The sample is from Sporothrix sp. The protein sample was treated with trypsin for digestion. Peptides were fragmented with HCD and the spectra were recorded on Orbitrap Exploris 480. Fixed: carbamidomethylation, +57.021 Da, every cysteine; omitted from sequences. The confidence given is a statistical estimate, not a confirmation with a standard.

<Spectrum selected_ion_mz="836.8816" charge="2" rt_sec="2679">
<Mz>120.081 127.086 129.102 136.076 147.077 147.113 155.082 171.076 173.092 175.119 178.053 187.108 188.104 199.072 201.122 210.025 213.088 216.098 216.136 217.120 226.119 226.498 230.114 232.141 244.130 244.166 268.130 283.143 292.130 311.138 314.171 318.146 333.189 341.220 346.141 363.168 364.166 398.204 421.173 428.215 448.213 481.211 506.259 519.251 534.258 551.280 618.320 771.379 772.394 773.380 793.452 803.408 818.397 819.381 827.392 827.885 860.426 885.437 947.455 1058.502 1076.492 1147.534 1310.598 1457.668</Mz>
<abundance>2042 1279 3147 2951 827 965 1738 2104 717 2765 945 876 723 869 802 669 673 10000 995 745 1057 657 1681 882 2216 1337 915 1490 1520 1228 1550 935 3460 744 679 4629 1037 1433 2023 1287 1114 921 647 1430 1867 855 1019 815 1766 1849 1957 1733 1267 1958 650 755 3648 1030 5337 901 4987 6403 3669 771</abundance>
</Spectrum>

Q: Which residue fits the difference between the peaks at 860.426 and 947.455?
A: Measured gap 87.029 versus residue mass 87.032: a match to serine (S).

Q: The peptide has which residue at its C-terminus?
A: Arginine, written R.

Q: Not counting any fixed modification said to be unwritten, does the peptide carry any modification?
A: No, nothing to report.

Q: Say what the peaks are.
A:
175.119	y1
232.141	y2
333.189	y3
448.213	y4
519.251	y5
618.320	y6
803.408	y8
860.426	y9
947.455	y10
1076.492	y11
1147.534	y12
1310.598	y13
1457.668	y14
216.098	b2
363.168	b3
1058.502	y11-H2O
199.072	b2-NH3
346.141	b3-NH3
188.104	a2
827.885	precursor-H2O(2+)
283.143	internal FY-CO
311.138	internal FY
120.081	Imm-F
136.076	Imm-Y

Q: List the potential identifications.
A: {"TNFYAESGGQVADTGR": "99%"}

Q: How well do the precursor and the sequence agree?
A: The calculated m/z is 836.8817, so the error is -0.1 ppm.

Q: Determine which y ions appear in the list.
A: y1, y2, y3, y4, y5, y6, y8, y9, y10, y11, y12, y13 and y14.

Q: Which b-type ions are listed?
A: b2 and b3.